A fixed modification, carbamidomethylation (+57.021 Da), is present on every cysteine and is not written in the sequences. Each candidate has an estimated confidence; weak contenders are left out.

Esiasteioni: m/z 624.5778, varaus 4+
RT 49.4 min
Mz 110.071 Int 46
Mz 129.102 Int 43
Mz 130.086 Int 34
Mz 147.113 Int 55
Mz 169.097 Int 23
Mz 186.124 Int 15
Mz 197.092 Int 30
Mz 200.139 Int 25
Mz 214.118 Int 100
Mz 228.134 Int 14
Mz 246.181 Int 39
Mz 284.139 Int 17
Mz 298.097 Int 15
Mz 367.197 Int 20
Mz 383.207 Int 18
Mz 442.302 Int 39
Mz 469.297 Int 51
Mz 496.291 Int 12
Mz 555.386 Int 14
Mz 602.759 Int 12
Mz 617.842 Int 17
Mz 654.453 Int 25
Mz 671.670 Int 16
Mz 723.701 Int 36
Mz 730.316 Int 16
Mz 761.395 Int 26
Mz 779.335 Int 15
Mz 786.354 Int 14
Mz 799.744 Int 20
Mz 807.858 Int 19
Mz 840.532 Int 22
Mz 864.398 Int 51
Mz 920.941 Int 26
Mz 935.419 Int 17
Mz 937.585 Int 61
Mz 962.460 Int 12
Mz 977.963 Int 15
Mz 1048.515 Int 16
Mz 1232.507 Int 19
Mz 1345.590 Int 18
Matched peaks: 147.11 y1, 246.18 y2, 442.30 y4, 555.39 y5, 654.45 y6, 840.53 y7, 937.59 y8, 469.30 y8(2+), 617.84 y10(2+), 671.67 y17(3+), 723.70 y19(3+), 761.40 y20(3+), 214.12 b2, 129.10 y1-H2O, 130.09 y1-NH3, 197.09 b2-NH3, 367.20 b4-NH3, 186.12 a2, 200.14 NL-CO internal, 228.13 NL internal, 284.14 PW internal, 298.10 CH internal, 383.21 PWV internal, 496.29 PWVL internal, 110.07 immonium H
Assignment: VNLGVGAYRTDDCHPWVLPVVK (firm, 99%)
Precursor error: +1.2 ppm
Share of listed intensity explained: 73%
Bonds covered: 11 of 21
Protein match: Aspartate aminotransferase, cytoplasmic (GOT1, P17174)
Protein positions: 34-55
Neutral mass: 2494.282 Da
Order not shown by the fragments: V1-N2, G4-V5, G6-D12, C13-H14, P19-V20

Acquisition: Sample from Homo sapiens. Conditions of this sample: material: right atrium biopsy; clinical group: mitral valve regurgitation; fraction: 5. Digestion protease: trypsin. Fragment spectra were generated by HCD and measured on Q Exactive.